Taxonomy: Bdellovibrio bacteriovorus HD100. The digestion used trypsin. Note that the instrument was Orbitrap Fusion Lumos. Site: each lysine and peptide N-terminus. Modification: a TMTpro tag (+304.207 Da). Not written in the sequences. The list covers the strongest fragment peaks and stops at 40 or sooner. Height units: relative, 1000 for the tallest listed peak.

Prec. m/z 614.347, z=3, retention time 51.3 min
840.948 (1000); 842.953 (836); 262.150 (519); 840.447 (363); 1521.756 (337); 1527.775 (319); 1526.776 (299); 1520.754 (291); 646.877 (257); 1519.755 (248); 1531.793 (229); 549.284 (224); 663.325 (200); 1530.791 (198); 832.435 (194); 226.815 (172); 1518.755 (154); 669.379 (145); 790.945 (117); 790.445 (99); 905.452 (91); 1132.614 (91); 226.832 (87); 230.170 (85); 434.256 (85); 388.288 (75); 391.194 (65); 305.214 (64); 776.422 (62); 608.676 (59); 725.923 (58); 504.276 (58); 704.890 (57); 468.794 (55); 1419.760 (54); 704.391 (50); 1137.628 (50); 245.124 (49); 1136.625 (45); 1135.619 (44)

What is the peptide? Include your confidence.
EDNLEKLESR (99%)

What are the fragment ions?
262.15 (y2); 646.88 (y8++); 549.28 (b2); 663.33 (b3); 669.38 (b6++); 790.95 (b8++ isotope); 790.45 (b8++); 905.45 (b5); 434.26 (b1); 391.19 (y3); 305.21 (whole tag); 608.68 (prec-NH3+++); 725.92 (b7++); 504.28 (y4); 704.89 (y9++ isotope); 468.79 (y5++); 704.39 (y9++); 245.12 (y2-NH3)

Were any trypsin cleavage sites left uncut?
The sequence shows 1: after K6.

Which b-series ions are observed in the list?
b1, b2, b3, b5, b6, b7 and b8.

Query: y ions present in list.
y2, y3, y4, y5, y8 and y9.

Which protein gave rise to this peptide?
Asparagine--tRNA ligase (asnS, Q6MP15), residues 445 to 454.